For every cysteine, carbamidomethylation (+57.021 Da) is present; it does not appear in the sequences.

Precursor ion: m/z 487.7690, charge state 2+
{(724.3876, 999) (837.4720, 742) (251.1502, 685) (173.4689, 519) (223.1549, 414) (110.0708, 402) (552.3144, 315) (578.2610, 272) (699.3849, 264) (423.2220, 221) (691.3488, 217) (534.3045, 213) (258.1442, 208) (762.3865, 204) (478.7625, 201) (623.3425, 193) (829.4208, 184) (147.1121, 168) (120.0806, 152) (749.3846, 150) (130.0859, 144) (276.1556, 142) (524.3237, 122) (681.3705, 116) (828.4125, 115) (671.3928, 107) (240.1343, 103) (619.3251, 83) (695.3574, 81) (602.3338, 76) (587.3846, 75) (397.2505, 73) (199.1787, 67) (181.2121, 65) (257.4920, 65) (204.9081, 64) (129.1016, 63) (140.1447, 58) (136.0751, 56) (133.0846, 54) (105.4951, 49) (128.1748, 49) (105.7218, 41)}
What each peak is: 147.11 -> y1 | 276.16 -> y2 | 423.22 -> y3 | 623.34 -> y5 | 724.39 -> y6 | 837.47 -> y7 | 251.15 -> b2 | 552.31 -> b5 | 699.38 -> b6 | 129.10 -> y1-H2O | 130.09 -> y1-NH3 | 258.14 -> y2-H2O | 534.30 -> b5-H2O | 681.37 -> b6-H2O | 223.15 -> a2 | 478.76 -> precursor-H2O(2+) | 110.07 -> immonium H | 120.08 -> immonium F
Peptide candidates: {"HLTSLFEK": "99%"}
Elemental formula: C45H71N11O13
Theoretical neutral mass: 973.5233 Da
Share of listed intensity explained: 66%
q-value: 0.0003
From protein: RNA polymerase I upstream activation factor complex subunit Spp27 (spp27, B6K125)
Residues: 217-224
Taxon: Schizosaccharomyces japonicus
Residues the ladder does not order: S4-L5

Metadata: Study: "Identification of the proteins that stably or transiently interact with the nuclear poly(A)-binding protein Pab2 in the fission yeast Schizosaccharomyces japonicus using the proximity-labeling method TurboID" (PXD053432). Species: Schizosaccharomyces japonicus. Conditions of this sample: material: vegetative cells; genotype: Pab2-TurboID fusion; treatment: bait: Pab2-TurboID proximity labeling; extract: streptavidin enrichment of biotinylated proteins. Digest: trypsin. MS instrument: Orbitrap Fusion | fragmentation: HCD.